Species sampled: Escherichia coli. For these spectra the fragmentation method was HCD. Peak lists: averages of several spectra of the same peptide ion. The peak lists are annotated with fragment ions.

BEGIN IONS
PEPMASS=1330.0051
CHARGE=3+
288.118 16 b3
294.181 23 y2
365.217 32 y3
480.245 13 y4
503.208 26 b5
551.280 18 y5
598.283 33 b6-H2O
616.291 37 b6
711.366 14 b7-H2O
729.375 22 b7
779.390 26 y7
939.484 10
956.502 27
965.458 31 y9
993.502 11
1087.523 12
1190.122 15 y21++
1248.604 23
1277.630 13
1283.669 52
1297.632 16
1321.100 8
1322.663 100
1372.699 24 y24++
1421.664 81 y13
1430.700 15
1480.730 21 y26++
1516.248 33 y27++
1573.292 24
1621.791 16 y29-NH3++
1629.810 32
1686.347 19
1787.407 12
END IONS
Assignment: SAEQSLIN[Deamidated]LATDHLDLLLIHRPDPLMDADEVADAFK (good, 90%)
Mods: deamidation on N8 | Molecular formula: C175H279N45O59S | Explained intensity: 56% | Backbone bonds with an ion: 15 of 35 | Organism: Escherichia coli | Order not shown by the fragments: S1-E3, Q4-S5, N8-L9, T11-D12, H13-D15, L16-D23, P24-D27, A28-D29, E30-V31, F35-K36